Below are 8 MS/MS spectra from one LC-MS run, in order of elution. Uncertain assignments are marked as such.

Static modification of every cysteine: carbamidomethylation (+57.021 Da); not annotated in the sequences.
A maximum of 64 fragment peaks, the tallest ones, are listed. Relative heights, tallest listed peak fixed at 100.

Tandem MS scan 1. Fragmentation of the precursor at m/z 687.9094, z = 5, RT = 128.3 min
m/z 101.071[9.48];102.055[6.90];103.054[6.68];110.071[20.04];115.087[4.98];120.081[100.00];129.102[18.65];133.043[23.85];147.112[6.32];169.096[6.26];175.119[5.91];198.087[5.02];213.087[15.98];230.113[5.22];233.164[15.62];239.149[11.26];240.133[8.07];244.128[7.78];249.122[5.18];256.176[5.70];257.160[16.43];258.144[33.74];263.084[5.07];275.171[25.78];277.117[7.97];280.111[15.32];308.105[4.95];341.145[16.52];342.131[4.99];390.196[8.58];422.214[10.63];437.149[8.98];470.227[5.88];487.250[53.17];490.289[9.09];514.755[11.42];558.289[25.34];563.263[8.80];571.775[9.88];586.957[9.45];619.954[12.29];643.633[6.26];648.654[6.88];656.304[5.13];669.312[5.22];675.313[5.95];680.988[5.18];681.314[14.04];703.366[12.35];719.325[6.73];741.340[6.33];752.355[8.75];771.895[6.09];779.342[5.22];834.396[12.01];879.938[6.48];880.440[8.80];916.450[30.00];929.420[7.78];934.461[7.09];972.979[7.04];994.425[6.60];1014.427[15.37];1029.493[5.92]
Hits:
#1 FLS[Phospho]RSVEDVRPHHTDANNQSACFEAPDQK 50%
#2 FLSRS[Phospho]VEDVRPHHTDANNQSACFEAPDQK 40%
Peak annotations for the leading candidate:
147.11 → y1
275.17 → y2
390.20 → y3
487.25 → y4
244.13 → y4 2+
558.29 → y5
834.40 → y7
994.43 → y8
1014.43 → b8
752.36 → b12 2+
681.31 → b17 3+
719.33 → b18 3+
129.10 → y1-H2O
257.16 → y2-H2O
258.14 → y2-NH3
470.23 → y4-NH3
669.31 → y6-H2O
916.45 → b8-H3PO4
675.31 → b11-NH3 2+
703.37 → b12-H3PO4 2+
771.90 → b13-H3PO4 2+
879.94 → b15-H3PO4 2+
1029.49 → b18-H3PO4 2+
233.16 → a2
169.10 → int AP
213.09 → int PD
249.12 → int FE-CO
256.18 → int VR
277.12 → int FE
280.11 → int CF-CO
308.11 → int CF
341.15 → int PDQ
437.15 → int CFE
490.29 → int VRPH
101.07 → immonium Q
102.06 → immonium E
110.07 → immonium H
120.08 → immonium F
133.04 → immonium C(cam)
880.44 → b15-H3PO4 2+ M+1

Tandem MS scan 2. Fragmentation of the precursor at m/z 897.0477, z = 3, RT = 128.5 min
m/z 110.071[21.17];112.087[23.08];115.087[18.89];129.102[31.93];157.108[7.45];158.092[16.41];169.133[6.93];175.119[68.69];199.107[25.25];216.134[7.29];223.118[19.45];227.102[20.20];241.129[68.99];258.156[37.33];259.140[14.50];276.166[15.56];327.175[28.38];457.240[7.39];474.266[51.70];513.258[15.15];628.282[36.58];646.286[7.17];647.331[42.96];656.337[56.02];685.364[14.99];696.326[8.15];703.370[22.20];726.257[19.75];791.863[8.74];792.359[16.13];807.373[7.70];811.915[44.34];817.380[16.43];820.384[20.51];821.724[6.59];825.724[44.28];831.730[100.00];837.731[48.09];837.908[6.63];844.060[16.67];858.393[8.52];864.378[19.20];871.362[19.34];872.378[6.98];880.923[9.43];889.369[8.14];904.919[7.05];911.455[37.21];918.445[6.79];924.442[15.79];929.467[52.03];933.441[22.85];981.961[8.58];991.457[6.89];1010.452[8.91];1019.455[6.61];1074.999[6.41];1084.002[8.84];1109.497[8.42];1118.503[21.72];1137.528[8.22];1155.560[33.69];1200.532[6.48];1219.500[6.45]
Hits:
#1 TRS[Phospho]WDSSS[Phospho]PVDRPEPEAASPTTR 75%
#2 TRS[Phospho]WDS[Phospho]SSPVDRPEPEAASPTTR 10%
#3 TRS[Phospho]WDSS[Phospho]SPVDRPEPEAASPTTR 10%
Peak annotations for the leading candidate:
175.12 → y1
276.17 → y2
474.27 → y4
703.37 → y7
929.47 → y9
1155.56 → y11
656.34 → y12 2+
811.92 → y15 2+
258.16 → b2
726.26 → b5
157.11 → y1-H2O
158.09 → y1-NH3
259.14 → y2-NH3
457.24 → y4-NH3
685.36 → y7-H2O
911.46 → y9-H2O
647.33 → y12-H2O 2+
933.44 → y18-H3PO4 2+
1084.00 → y20-H3PO4 2+
241.13 → b2-NH3
327.18 → b3-H3PO4
513.26 → b4-H3PO4
628.28 → b5-H3PO4
864.38 → parent-H3PO4 3+
199.11 → int PT
227.10 → int PE
112.09 → immonium R-NH3

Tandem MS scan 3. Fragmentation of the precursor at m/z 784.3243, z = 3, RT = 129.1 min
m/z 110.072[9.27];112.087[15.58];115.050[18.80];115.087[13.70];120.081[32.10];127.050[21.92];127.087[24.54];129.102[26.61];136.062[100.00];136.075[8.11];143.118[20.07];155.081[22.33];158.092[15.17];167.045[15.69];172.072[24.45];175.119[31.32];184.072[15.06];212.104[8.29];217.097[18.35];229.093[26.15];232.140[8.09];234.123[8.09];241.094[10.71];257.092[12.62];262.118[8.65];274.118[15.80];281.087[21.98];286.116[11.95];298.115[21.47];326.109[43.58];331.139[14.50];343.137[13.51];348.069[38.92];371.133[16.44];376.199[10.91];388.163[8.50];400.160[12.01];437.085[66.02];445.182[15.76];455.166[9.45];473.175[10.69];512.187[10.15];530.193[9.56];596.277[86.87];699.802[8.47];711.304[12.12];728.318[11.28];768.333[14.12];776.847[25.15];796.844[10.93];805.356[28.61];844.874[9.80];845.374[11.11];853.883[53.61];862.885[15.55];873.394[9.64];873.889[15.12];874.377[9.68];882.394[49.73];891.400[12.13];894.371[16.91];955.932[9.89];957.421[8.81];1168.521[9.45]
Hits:
#1 GGGGNFGPGPGSNFRGGS[Phospho]DGYGSGR 90%
#2 GGGGNFGPGPGS[Phospho]NFRGGSDGYGSGR 10%
Modified residues: phosphorylation on S18
Monoisotopic mass: 2349.9512 Da
Mass error: -0.1 ppm
Peak annotations for the leading candidate:
175.12 → y1
232.14 → y2
376.20 → y4
596.28 → y6
711.30 → y7
115.05 → b2
172.07 → b3
229.09 → b4
343.14 → b5
158.09 → y1-NH3
894.37 → y10-H3PO4
776.85 → y16-H3PO4 2+
805.36 → y17-H3PO4 2+
853.88 → y18-H3PO4 2+
882.39 → y19-H3PO4 2+
955.93 → y20-H3PO4 2+
326.11 → b5-NH3
473.18 → b6-NH3
530.19 → b7-NH3
127.09 → int GP-CO
155.08 → int GP
212.10 → int GPG
234.12 → int NF-CO
262.12 → int NF
286.12 → int GGGN
112.09 → immonium R-NH3
120.08 → immonium F
136.08 → immonium Y

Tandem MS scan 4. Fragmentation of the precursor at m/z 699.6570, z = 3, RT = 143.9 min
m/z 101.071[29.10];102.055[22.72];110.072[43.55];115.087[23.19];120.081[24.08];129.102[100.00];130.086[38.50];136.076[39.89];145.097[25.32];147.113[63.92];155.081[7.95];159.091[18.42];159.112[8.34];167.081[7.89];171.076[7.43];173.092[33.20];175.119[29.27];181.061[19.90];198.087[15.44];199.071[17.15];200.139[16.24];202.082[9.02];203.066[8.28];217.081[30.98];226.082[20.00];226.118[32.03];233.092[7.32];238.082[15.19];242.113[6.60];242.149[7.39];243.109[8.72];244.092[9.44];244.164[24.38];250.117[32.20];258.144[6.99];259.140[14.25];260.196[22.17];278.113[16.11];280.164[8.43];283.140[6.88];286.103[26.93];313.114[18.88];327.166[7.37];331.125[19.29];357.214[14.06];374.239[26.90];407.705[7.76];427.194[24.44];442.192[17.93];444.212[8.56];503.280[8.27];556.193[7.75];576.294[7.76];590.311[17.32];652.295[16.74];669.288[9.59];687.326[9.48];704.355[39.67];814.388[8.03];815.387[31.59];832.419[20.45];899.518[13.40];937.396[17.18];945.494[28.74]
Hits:
#1 TAS[Phospho]QGPQTDSVIQNSENIK 70%
#2 TASQGPQTDS[Phospho]VIQNSENIK 20%
#3 TASQGPQT[Phospho]DSVIQNSENIK 5%
Peak annotations for the leading candidate:
147.11 → y1
260.20 → y2
374.24 → y3
503.28 → y4
590.31 → y5
704.36 → y6
832.42 → y7
945.49 → y8
173.09 → b2
129.10 → y1-H2O
130.09 → y1-NH3
357.21 → y3-NH3
687.33 → y6-NH3
815.39 → y7-NH3
407.71 → y7-H2O 2+
155.08 → b2-H2O
242.11 → b3-H3PO4
427.19 → b5-H3PO4
652.30 → b7-H3PO4
145.10 → a2
283.14 → int QGP
313.11 → int NSE-H2O
327.17 → int PQT
331.13 → int NSE
442.19 → int PQTD
101.07 → immonium Q
102.06 → immonium E

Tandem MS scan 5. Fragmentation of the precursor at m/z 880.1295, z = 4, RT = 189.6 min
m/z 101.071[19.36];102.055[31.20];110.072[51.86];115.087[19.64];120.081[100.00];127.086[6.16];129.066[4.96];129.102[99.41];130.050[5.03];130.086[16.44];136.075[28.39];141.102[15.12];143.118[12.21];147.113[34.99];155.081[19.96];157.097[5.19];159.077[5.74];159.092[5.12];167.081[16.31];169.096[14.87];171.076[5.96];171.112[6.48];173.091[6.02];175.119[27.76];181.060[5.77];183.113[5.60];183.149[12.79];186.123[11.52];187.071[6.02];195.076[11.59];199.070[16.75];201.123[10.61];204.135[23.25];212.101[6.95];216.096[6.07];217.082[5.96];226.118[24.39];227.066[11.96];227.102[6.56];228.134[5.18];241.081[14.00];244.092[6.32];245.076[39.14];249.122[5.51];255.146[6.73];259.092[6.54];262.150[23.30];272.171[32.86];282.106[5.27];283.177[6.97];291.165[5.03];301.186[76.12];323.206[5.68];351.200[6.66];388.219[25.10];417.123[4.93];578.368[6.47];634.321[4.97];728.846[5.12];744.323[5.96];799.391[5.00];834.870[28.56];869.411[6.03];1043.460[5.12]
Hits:
#1 VKAS[Phospho]PITNDGEDEFVPS[Phospho]DGLDKDEYTFSPGK 75%
#2 VKAS[Phospho]PIT[Phospho]NDGEDEFVPSDGLDKDEYTFSPGK 15%
Peak annotations for the leading candidate:
147.11 → y1
204.14 → y2
301.19 → y3
388.22 → y4
799.39 → y7
1043.46 → y9
728.85 → y13 2+
129.10 → y1-H2O
130.09 → y1-NH3
186.12 → y2-H2O
283.18 → y3-H2O
869.41 → y16-H3PO4 2+
141.10 → b3-H2O 2+
578.37 → b6-H3PO4
417.12 → int DGED
102.06 → immonium E
120.08 → immonium F
136.08 → immonium Y

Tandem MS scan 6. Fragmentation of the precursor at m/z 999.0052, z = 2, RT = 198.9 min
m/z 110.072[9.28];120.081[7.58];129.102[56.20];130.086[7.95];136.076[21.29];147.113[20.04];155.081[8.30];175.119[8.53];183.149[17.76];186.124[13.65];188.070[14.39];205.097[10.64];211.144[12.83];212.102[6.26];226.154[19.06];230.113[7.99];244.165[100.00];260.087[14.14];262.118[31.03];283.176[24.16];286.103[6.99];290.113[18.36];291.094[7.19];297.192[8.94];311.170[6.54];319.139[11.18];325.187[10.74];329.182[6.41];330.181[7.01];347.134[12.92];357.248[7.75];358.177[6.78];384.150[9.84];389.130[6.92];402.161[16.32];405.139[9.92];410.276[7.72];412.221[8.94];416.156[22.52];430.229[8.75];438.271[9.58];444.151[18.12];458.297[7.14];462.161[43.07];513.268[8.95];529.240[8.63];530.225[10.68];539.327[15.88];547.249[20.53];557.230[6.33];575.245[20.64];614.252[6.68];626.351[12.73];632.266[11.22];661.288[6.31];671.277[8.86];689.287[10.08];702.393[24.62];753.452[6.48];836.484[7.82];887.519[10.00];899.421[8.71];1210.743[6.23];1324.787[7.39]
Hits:
#1 GS[Phospho]YGDLGGPIITTQVTIPK 99%
Modified residues: phosphorylation on S2
Monoisotopic mass: 1995.9918 Da
Mass error: +2.0 ppm
Peak annotations:
147.11 → y1
244.17 → y2
357.25 → y3
458.30 → y4
887.52 → y8
1210.74 → y11
1324.79 → y13
129.10 → y1-H2O
130.09 → y1-NH3
226.15 → y2-H2O
290.11 → b3-H3PO4
347.13 → b4-H3PO4
462.16 → b5-H3PO4
575.25 → b6-H3PO4
632.27 → b7-H3PO4
689.29 → b8-H3PO4
899.42 → b10-H3PO4
212.10 → int GGP
311.17 → int TQV-H2O
325.19 → int LGGP
329.18 → int TQV
430.23 → int TTQV
136.08 → immonium Y

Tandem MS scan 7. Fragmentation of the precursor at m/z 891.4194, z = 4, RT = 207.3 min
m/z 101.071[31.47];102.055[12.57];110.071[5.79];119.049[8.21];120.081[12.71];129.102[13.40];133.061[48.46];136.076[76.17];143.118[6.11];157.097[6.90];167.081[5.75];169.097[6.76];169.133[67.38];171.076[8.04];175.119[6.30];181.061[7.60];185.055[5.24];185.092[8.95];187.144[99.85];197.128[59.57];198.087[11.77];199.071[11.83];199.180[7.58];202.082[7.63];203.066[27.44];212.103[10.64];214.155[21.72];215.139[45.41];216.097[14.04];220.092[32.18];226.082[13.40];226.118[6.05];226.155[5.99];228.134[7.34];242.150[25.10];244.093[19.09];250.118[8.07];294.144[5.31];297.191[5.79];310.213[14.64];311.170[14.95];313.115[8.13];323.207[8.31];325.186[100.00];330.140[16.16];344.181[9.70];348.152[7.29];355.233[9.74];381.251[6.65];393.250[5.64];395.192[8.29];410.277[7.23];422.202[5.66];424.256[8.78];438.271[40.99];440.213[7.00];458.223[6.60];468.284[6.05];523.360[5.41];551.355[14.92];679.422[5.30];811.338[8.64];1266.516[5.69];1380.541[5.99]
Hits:
#1 TLENPVLAS[Phospho]PPKEDEDGASEENYVPVQLLQSN 55%
Peak annotations:
133.06 → y1
220.09 → y2
348.15 → y3
215.14 → b2
344.18 → b3
458.22 → b4
202.08 → y2-H2O
203.07 → y2-NH3
330.14 → y3-H2O
197.13 → b2-H2O
440.21 → b4-H2O
187.14 → a2
198.09 → int GAS-H2O
216.10 → int GAS
244.09 → int DGA
310.21 → int PVL
311.17 → int NPV
323.21 → int PPK
325.19 → int PVQ
355.23 → int QLL
381.25 → int PVLA
424.26 → int NPVL
438.27 → int PVQL
551.36 → int PVQLL
101.07 → immonium Q
102.06 → immonium E
136.08 → immonium Y

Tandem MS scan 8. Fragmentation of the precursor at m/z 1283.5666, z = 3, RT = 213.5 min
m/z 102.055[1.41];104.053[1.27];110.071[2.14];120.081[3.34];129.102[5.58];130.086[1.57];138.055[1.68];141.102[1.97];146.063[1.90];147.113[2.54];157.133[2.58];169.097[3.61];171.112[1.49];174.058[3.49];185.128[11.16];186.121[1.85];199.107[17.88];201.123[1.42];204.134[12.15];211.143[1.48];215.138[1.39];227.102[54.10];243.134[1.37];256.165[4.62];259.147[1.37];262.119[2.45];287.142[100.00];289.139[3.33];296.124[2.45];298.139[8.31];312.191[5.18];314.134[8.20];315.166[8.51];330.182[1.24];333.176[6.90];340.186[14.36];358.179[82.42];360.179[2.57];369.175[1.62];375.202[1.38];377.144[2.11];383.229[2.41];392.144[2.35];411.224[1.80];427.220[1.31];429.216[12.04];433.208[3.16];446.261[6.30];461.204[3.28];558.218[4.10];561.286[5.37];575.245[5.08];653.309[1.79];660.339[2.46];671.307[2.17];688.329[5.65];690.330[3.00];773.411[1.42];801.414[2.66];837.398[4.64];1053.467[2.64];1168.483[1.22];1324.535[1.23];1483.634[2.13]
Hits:
#1 [Acetyl]-MIAAPEIPTDFNLLQESETHFS[Phospho]SDTDFEDIEGK 35%
#2 [Acetyl]-MIAAPEIPTDFNLLQESETHFSS[Phospho]DTDFEDIEGK 30%
#3 [Acetyl]-MIAAPEIPTDFNLLQES[Phospho]ETHFSSDTDFEDIEGK 10%
#4 [Acetyl]-MIAAPEIPTDFNLLQESET[Phospho]HFSSDTDFEDIEGK 10%
Peak annotations for the leading candidate:
147.11 → y1
204.13 → y2
333.18 → y3
446.26 → y4
561.29 → y5
690.33 → y6
837.40 → y7
1053.47 → y9
174.06 → b1
287.14 → b2
358.18 → b3
429.22 → b4
129.10 → y1-H2O
130.09 → y1-NH3
186.12 → y2-H2O
315.17 → y3-H2O
146.06 → a1
259.15 → a2
330.18 → a3
141.10 → int AP-CO
157.13 → int IA-CO
169.10 → int AP
171.11 → int PT-CO
185.13 → int IA
199.11 → int PT
211.14 → int IP
215.14 → int EI-CO
227.10 → int PE
243.13 → int EI
256.17 → int IAA
262.12 → int FN
296.12 → int PTD-H2O
298.14 → int APE
312.19 → int IPT
314.13 → int PTD
340.19 → int PEI
369.18 → int AAPE
375.20 → int FNL
377.14 → int DFN
392.14 → int DFE
411.22 → int APEI
427.22 → int IPTD
461.20 → int PTDF
575.25 → int PTDFN
653.31 → int PEIPTD
688.33 → int PTDFNL
102.06 → immonium E
104.05 → immonium M
110.07 → immonium H
120.08 → immonium F

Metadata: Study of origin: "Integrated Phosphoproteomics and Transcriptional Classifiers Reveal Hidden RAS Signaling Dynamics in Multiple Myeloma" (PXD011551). Organism(s): Homo sapiens. The sample: health: multiple myeloma; strain: MM.1S; extract: phosphopeptide enrichment (Fe3+-IMAC). Peptides were produced with trypsin as the protease. Instrument: Q Exactive Plus; fragmentation: HCD.